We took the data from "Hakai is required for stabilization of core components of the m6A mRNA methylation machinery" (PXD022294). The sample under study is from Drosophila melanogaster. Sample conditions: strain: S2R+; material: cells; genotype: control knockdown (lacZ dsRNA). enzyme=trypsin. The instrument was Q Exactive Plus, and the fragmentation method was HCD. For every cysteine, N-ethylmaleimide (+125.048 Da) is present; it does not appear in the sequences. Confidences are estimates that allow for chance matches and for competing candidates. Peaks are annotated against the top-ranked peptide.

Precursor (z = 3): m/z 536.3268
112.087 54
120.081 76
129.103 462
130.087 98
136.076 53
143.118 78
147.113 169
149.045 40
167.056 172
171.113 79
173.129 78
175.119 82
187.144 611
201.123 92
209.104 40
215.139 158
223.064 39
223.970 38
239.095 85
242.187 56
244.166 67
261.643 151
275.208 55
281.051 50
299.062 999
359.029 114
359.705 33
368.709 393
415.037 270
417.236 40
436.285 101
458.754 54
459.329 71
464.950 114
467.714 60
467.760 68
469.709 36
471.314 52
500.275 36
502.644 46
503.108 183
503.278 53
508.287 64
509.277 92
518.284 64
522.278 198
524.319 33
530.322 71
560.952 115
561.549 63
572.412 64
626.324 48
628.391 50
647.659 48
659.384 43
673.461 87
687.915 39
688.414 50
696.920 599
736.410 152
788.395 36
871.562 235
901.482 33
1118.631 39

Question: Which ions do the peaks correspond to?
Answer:
* 147.113 = y1
* 275.208 = y2
* 459.329 = y4
* 572.412 = y5
* 673.461 = y6
* 871.562 = y8
* 436.285 = y8 2+
* 628.391 = y11 2+
* 696.920 = y12 2+
* 464.950 = y12 3+
* 502.644 = y13 3+
* 215.139 = b2
* 736.410 = b6
* 368.709 = b6 2+
* 417.236 = b7 2+
* 467.760 = b8 2+
* 518.284 = b9 2+
* 129.103 = y1-H2O
* 130.087 = y1-NH3
* 687.915 = y12-H2O 2+
* 359.705 = b6-H2O 2+
* 458.754 = b8-H2O 2+
* 509.277 = b9-H2O 2+
* 187.144 = a2
* 530.322 = precursor-H2O 3+
* 242.187 = int. LK
* 522.278 = int. HRLD
* 112.087 = R-NH3 immonium
* 688.414 = y12-H2O 2+ 13C

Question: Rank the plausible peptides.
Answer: TIHRLDPTTIALKK
How sure: 99%